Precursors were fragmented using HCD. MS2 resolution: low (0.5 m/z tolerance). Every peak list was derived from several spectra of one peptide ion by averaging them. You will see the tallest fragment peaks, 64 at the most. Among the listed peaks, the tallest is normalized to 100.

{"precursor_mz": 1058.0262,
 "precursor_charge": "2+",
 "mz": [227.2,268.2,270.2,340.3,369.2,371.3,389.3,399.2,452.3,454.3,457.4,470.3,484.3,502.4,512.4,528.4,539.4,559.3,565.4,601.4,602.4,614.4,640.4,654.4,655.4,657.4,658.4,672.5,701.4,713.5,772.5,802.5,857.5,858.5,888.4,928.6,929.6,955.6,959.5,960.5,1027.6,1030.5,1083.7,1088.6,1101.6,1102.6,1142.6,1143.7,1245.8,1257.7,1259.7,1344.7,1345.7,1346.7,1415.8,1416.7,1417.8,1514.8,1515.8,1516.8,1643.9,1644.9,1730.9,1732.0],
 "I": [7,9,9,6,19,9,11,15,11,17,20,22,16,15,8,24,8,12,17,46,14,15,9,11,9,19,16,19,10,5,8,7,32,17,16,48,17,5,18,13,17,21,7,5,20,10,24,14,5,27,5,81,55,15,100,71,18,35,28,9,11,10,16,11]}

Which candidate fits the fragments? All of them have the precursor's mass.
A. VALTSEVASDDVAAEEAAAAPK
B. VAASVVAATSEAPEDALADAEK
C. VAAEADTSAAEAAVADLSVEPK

Result: A, VALTSEVASDDVAAEEAAAAPK. Matched b and y ions per candidate: 16 for A, 3 for B and 8 for C.

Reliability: 99%
Annotated peaks: 227.2: y2-17; 369.2: y4-17; 454.3: b5-18; 457.4: y5; 528.4: y6; 601.4: b6; 602.4: b6 isotope; 640.4: y7-17; 657.4: y7; 672.5: a7; 857.5: y9; 858.5: b9; 928.6: y10; 929.6: y10 isotope; 955.6: b10-18; 1027.6: y11; 1088.6: b11; 1142.6: y12; 1143.7: y12 isotope; 1257.7: y13; 1344.7: y14; 1345.7: y14 isotope; 1415.8: y15; 1416.7: y15 isotope; 1514.8: y16; 1515.8: y16 isotope; 1643.9: y17; 1644.9: y17 isotope; 1730.9: y18; 1732.0: y18 isotope